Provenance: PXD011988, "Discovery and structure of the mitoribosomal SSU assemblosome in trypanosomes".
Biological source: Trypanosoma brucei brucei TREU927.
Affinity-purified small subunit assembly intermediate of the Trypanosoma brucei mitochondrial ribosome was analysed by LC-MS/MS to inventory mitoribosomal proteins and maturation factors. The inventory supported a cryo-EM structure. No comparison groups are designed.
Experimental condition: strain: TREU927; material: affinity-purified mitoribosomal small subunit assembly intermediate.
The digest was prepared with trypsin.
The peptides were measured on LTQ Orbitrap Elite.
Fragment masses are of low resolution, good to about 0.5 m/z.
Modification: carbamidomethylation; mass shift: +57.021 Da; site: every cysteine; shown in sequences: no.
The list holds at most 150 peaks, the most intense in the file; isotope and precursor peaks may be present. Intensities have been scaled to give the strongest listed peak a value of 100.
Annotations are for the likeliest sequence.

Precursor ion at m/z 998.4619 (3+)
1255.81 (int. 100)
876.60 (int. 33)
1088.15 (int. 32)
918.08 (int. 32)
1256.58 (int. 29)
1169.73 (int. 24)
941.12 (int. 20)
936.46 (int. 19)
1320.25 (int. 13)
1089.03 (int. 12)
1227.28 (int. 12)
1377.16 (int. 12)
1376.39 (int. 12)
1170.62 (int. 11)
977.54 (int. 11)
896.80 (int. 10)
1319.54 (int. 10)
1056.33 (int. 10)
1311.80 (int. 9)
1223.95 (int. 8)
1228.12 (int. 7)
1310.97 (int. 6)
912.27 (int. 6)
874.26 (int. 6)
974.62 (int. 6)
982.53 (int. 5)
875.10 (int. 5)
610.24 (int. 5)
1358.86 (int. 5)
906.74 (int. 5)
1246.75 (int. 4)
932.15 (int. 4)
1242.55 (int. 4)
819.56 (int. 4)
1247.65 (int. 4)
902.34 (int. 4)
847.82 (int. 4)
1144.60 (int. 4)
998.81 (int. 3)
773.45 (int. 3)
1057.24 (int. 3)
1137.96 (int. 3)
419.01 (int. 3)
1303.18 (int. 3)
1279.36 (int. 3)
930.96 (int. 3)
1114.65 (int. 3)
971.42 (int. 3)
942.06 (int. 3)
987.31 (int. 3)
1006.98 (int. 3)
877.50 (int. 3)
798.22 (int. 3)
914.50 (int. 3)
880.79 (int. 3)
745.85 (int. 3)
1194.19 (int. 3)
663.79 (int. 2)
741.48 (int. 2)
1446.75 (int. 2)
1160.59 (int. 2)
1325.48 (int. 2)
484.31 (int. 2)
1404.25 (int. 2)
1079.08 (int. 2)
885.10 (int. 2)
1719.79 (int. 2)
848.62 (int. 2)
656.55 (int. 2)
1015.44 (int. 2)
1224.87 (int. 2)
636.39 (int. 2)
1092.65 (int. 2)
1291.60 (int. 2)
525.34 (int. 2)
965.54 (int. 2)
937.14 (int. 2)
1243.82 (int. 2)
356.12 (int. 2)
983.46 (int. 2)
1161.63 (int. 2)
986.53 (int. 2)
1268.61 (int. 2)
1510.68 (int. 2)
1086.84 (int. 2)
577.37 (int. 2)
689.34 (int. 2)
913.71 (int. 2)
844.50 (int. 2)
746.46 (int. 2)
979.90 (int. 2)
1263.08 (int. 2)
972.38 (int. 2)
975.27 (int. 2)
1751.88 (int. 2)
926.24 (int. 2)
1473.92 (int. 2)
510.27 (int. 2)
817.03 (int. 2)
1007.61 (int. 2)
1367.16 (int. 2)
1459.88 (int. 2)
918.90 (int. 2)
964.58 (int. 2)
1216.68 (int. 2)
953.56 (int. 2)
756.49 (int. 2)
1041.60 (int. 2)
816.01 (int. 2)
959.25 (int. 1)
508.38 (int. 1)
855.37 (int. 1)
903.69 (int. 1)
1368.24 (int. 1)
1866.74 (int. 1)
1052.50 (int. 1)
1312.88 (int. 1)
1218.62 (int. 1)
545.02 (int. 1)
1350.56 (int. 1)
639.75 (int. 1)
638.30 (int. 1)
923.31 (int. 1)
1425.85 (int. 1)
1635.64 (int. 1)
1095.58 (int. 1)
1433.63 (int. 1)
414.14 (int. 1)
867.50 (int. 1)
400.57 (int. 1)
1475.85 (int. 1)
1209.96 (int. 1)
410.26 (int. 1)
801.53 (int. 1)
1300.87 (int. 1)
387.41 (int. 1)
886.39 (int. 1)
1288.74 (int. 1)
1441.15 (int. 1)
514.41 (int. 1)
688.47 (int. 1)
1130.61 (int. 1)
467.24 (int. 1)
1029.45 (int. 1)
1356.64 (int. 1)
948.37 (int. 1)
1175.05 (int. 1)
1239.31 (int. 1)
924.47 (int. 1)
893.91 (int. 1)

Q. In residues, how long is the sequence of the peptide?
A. 26 residues.

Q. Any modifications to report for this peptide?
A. Affirmative: oxidation on M13.

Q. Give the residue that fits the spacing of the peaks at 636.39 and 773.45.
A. The residue matching the gap of 137.06 is histidine (H), residue mass 137.06.

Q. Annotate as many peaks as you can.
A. 636.39 [y6] | 773.45 [y7] | 902.34 [y8] | 1015.44 [y9] | 745.85 [y13 2+] | 847.82 [y15 2+] | 876.60 [y16 2+] | 941.12 [y17 2+] | 1088.15 [y19 2+] | 1169.73 [y20 2+] | 1227.28 [y21 2+] | 1255.81 [y22 2+] | 1319.54 [y23 2+] | 1376.39 [y24 2+] | 918.08 [y24 3+] | 484.31 [b4] | 982.53 [b8] | 1242.55 [b10] | 983.46 [b8 13C]

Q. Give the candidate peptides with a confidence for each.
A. LELQGDYYMEGGM(ox)FQEALEHYGVVAK - near certain

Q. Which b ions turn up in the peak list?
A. b4, b8 and b10.

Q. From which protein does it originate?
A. Tetratricopeptide repeat (Tb06.4F7.470, Q585Z1), residues 129 to 154.